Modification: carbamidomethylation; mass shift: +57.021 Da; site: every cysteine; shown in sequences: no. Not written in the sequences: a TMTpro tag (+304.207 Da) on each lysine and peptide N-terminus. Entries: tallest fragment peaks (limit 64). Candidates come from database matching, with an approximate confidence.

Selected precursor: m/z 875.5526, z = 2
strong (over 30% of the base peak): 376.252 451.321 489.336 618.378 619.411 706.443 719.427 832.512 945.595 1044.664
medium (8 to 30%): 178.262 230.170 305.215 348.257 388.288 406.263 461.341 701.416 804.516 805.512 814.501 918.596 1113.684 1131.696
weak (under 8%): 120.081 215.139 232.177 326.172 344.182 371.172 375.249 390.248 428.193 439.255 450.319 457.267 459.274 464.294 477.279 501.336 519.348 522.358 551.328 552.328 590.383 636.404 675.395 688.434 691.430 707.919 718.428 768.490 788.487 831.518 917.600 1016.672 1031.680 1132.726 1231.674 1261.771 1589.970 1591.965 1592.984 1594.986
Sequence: AIETLLVSPAK [confident]
Formula: C68[13C]14H142N14[15N]4O22 | Precursor error: +0.5 ppm | Intensity explained: 85% | From protein: Nascent polypeptide-associated complex subunit alpha, muscle-specific form (Naca, P70670) | Residues: 1852-1862 | Organism: Mus musculus | Precursor neutral mass: 1749.091 Da | Order not shown by the fragments: none
Assigned peaks: int(TL) = 215.139, tag ion = 305.215, int(IET-H2O) = 326.172, int(IET) = 344.182, a1 = 348.257, b1 = 376.252, y1 = 451.321, int(IETL) = 457.267, a2 = 461.341, b2 = 489.336, y2 = 522.358, a3 = 590.383, b3 = 618.378, y3 = 619.411, y4-H2O = 688.434, a4 = 691.430, b4-H2O = 701.416, y4 = 706.443, b4 = 719.427, y5-NH3 = 788.487, a5 = 804.516, y5 = 805.512, b5-H2O = 814.501, b5 = 832.512, a6 = 917.600, y6 = 918.596, b6 = 945.595, a7 = 1016.672, y7 = 1031.680, b7 = 1044.664, b8-H2O = 1113.684, b8 = 1131.696, y8 = 1132.726, y9 = 1261.771

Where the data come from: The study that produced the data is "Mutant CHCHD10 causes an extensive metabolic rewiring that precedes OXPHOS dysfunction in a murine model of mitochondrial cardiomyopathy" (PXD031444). The material is from Mus musculus. The study asks how mutant CHCHD10 drives metabolic rewiring and the mitochondrial integrated stress response in the heart before bioenergetic failure. Heart tissue from CHCHD10 knock-in mutant mice and wild-type controls was profiled by proteomics. Conditions of this sample: material: heart. For digestion, trypsin was used. These are HCD spectra acquired on Orbitrap Fusion Lumos.